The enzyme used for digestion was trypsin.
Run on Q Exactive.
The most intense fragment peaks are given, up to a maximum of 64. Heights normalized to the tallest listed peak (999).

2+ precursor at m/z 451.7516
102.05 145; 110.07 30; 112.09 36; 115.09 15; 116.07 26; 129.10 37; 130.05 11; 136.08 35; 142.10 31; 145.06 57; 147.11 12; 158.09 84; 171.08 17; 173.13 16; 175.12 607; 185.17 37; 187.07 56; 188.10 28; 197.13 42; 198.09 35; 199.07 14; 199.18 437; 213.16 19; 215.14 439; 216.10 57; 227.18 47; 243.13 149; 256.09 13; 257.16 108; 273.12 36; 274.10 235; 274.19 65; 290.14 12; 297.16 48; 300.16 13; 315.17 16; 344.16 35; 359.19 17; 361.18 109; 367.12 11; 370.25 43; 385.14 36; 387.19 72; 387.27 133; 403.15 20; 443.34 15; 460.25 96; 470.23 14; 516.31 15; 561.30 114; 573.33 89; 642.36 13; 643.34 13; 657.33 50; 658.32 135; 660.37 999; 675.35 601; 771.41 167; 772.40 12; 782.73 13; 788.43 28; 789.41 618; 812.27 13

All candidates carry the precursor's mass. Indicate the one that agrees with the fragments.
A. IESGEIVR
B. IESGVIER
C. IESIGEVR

Choice A (IESGEIVR). Looking at matched b and y ions, we get 9 for A, 7 for B and 7 for C.

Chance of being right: 0.99
Matched peaks: y1+ (175.12), y2+ (274.19), y3+ (387.27), y4+ (516.31), y5+ (573.33), y6+ (660.37), y7+ (789.41), b2+ (243.13), b4+ (387.19), y1-NH3+ (158.09), y2-NH3+ (257.16), y3-NH3+ (370.25), y6-H2O+ (642.36), y6-NH3+ (643.34), y7-H2O+ (771.41), a2+ (215.14), a4+ (359.19), internal SG (145.06), internal IV-CO (185.17), internal GE (187.07), internal IV (213.16), internal ESG (274.10), internal GEI (300.16), internal ESGE (403.15), imm. E (102.05), imm. R-NH3 (112.09)
Probable second peptide in the scan: LINTVADR (2+, m/z 451.26): b2+ (227.18), y2+ (290.14), y3+ (361.18), y4+ (460.25), y5+ (561.30), y6+ (675.35), y7+ (788.43)